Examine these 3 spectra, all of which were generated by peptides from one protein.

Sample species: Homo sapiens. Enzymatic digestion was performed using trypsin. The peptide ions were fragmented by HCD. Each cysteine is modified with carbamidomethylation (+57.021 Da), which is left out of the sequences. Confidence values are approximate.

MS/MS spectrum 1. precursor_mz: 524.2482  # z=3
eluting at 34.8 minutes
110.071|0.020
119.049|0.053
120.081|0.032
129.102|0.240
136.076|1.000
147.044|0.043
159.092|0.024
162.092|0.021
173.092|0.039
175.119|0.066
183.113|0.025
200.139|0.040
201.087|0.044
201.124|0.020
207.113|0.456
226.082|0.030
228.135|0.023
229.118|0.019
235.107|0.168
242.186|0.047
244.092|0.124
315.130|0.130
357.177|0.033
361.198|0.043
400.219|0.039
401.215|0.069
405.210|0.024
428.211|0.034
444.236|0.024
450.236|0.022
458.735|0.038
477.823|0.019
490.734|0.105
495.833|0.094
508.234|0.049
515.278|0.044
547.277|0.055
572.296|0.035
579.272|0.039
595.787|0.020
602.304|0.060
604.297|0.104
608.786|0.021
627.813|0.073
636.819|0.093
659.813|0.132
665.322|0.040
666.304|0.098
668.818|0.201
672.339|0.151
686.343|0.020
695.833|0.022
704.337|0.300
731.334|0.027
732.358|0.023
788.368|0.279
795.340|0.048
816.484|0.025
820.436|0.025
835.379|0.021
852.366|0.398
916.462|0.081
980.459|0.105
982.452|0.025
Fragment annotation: y1 +R 175.119; y2 +W 361.198; y3 +M(+15.99) 508.234; y4 +A 579.272; y5 +S 666.304; y6 +E 795.340; y7 +G 852.366; y8 +K 980.459; y8²⁺ 490.734; y9²⁺ +L 547.277; y10²⁺ +N 604.297; y11²⁺ +E 668.818; y12²⁺ +A 704.337; b2 +YA 235.107; y3-CH4SO 444.236; y5-CH4SO 602.304; y7-CH4SO 788.368; y8-CH4SO 916.462; y8-CH4SO²⁺ 458.735; y9-CH4SO²⁺ 515.278; y10-CH4SO²⁺ 572.296; y10-NH3²⁺ 595.787; y11-CH4SO²⁺ 636.819; y11-H2O²⁺ 659.813; y12-CH4SO²⁺ 672.339; a2 207.113; internal AE-CO 173.092; internal NL-CO 200.139; internal AE 201.087; internal EN-H2O 226.082; internal NL 228.135; internal LK 242.186; internal EN 244.092; internal AEN 315.130; internal ENL 357.177; internal AENL 428.211; Y immonium 136.076; W immonium 159.092
Proposed sequence: YAENLKGESAM(+15.99)WR
Certainty: 0.99

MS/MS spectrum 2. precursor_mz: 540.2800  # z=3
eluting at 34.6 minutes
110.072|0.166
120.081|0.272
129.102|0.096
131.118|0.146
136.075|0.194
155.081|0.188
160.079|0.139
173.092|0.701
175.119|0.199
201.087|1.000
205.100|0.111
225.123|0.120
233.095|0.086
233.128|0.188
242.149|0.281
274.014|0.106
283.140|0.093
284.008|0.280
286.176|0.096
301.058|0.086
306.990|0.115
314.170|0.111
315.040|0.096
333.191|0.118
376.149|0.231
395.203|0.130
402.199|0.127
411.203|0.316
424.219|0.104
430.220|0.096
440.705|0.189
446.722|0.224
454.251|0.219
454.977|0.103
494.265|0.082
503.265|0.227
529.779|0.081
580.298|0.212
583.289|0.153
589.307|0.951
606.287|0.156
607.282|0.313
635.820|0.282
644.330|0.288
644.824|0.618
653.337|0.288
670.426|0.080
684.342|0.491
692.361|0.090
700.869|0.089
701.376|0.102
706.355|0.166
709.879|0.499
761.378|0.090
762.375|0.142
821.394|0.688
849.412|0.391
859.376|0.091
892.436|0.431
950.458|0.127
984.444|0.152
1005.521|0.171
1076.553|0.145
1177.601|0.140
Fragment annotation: y1 +R 175.119; y4 +HAA 454.251; y5 +Q(+0.98) 583.289; y6 +T 684.342; y7 +H 821.394; y7²⁺ 411.203; y8 +A 892.436; y8²⁺ 446.722; y9 +L 1005.521; y9²⁺ 503.265; y10 +A 1076.553; y11 +T 1177.601; y11²⁺ 589.307; y12²⁺ +Q 653.337; y13²⁺ +L 709.879; b2 +AE 201.087; b3 +L 314.170; y7-H2O²⁺ 402.199; y10-H2O²⁺ 529.779; y11-H2O²⁺ 580.298; y12-H2O²⁺ 644.330; y12-NH3²⁺ 644.824; y13-H2O²⁺ 700.869; b4-H2O 424.219; a2 173.092; a3 286.176; internal LQ 242.149; H immonium 110.072; y13-H2O²⁺ M+1 701.376
Proposed sequence: AELQTALAHTQ(+0.98)HAAR
Certainty: 0.99

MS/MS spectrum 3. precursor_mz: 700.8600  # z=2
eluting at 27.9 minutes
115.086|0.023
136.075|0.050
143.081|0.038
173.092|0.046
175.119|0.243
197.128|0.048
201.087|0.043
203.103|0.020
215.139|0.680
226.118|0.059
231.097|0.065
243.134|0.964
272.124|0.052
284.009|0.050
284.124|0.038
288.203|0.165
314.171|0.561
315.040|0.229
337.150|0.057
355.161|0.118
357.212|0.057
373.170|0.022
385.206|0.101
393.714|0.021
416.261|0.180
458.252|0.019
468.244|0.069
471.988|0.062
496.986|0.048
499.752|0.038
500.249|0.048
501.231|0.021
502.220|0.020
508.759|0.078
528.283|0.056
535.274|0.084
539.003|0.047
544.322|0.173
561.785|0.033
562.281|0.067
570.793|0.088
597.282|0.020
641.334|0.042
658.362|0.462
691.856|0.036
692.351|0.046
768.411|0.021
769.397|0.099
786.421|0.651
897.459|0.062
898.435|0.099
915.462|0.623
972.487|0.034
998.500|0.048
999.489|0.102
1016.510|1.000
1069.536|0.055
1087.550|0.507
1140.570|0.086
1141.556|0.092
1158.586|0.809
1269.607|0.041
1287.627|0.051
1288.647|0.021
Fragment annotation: y1 +R 175.119; y2 +L 288.203; y3 +Q 416.261; y4 +Q 544.322; y5 +N 658.362; y6 +Q 786.421; y6²⁺ 393.714; y7 +Q(+0.98) 915.462; y8 +T 1016.510; y8²⁺ 508.759; y9 +A 1087.550; y10 +A 1158.586; y11 +E 1287.627; b2 +LE 243.134; b3 +A 314.171; b4 +A 385.206; y5-NH3 641.334; y6-NH3 769.397; y7-NH3 898.435; y8-H2O 998.500; y8-NH3 999.489; y8-H2O²⁺ 499.752; y8-NH3²⁺ 500.249; y9-H2O 1069.536; y9-H2O²⁺ 535.274; y10-H2O 1140.570; y10-NH3 1141.556; y10-H2O²⁺ 570.793; y11-H2O 1269.607; b5-H2O 468.244; b6-H2O 597.282; a2 215.139; a4 357.212; prec-H2O²⁺ 691.856; prec-NH3²⁺ 692.351; internal AA-CO 115.086; internal AA 143.081; internal AT 173.092; internal EA 201.087; internal TQ(+0.98)-CO 203.103; internal TQ(+0.98) 231.097; internal EAA 272.124; internal EAAT 373.170
Proposed sequence: LEAATQ(+0.98)QNQQLR
Certainty: 0.99

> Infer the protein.
Golgin subfamily A member 2 (GOLGA2, Q08379).

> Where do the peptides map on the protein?
AELQTALAHTQHAAR (231-245), YAENLKGESAMWR (396-408), LEAATQQNQQLR (675-686).

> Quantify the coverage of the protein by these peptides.
Out of 1002 residues, 40; that is 4%.